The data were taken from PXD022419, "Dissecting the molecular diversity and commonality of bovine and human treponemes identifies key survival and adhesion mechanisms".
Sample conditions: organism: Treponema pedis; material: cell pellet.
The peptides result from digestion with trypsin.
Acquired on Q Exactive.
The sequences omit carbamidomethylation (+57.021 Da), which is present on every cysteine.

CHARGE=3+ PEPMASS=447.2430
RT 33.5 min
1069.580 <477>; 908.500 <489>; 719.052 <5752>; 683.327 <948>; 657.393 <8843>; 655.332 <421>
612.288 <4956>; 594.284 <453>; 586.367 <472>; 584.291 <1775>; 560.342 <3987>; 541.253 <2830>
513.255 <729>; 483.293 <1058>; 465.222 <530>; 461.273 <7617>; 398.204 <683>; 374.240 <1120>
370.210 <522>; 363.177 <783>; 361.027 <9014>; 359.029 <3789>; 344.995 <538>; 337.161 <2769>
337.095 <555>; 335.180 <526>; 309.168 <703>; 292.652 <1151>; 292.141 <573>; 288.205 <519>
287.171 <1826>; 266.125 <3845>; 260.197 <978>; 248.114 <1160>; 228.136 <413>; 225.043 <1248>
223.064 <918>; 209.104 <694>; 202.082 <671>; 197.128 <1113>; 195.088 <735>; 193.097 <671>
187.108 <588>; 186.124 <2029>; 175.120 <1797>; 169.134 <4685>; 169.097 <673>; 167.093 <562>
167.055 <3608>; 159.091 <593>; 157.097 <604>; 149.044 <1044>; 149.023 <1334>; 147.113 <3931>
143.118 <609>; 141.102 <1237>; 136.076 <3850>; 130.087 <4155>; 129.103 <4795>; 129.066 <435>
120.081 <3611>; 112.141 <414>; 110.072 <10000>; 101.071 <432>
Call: AGHAFGAAPVSGGIK, probability 0.99
Molecular formula: C60H94N18O17
Mass error: +2.0 ppm
Share of listed intensity explained: 64%
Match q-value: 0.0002
Order not shown by the fragments: A1-G2, F5-G6
Peak assignments: [(147.113, "y1"), (260.197, "y2"), (374.240, "y4"), (461.273, "y5"), (560.342, "y6"), (657.393, "y7"), (129.066, "b2"), (266.125, "b3"), (337.161, "b4"), (541.253, "b6"), (612.288, "b7"), (683.327, "b8"), (129.103, "y1-H2O"), (130.087, "y1-NH3"), (248.114, "b3-H2O"), (594.284, "b7-H2O"), (101.071, "a2"), (309.168, "a4"), (513.255, "a6"), (584.291, "a7"), (655.332, "a8"), (141.102, "int AP-CO"), (167.093, "int GH-CO"), (169.097, "int AP"), (169.134, "int PV-CO"), (187.108, "int VS"), (195.088, "int GH"), (197.128, "int PV"), (202.082, "int SGG"), (209.104, "int HA"), (228.136, "int GGI"), (398.204, "int PVSGG"), (110.072, "Imm-H"), (120.081, "Imm-F")]